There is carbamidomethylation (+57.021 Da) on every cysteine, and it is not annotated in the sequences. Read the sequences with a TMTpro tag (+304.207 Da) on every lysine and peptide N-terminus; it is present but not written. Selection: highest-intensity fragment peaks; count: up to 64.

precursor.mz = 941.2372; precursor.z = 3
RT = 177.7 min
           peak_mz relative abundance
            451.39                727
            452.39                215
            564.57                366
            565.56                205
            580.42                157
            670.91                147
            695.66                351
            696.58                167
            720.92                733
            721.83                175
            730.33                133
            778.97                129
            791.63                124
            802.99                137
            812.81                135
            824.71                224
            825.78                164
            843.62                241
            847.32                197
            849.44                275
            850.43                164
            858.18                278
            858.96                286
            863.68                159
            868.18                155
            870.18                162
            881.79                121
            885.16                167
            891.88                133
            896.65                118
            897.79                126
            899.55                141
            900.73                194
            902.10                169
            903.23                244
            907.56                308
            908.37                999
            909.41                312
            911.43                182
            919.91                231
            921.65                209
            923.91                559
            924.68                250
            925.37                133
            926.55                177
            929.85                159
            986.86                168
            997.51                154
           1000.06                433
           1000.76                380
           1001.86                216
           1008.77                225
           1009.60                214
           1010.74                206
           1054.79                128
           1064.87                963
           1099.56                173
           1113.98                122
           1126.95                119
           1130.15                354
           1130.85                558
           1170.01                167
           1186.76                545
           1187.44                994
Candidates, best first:
  IIPAIATTTATVSGLVALEMIK [very likely]
Mods: only the fixed ones
Elemental formula: C116[13C]14H227N25[15N]4O36S
Precursor mass error: +0.1 ppm
Organism: Homo sapiens
Neutral mass: 2820.690 Da
Ion assignments: 720.92 b_12-H2O++, 451.39 y_1+, 1000.06 b_18++, 564.57 y_2+, 1130.15 b_20++, 695.66 y_3+, 907.56 b_16++, 858.18 b_15++, 919.91 y_15++, 1008.77 y_6+, 824.71 y_4+, 452.39 y_1+ iso1, 696.58 y_3+ iso1, 812.81 b_5+

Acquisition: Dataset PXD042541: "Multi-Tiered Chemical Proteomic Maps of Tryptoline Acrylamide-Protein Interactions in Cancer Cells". Sample organism: Homo sapiens. The sample: strain: Ramos; material: cells. enzyme=trypsin. The fragmentation method was CID. The fragment scans are low resolution (about ±0.5 m/z).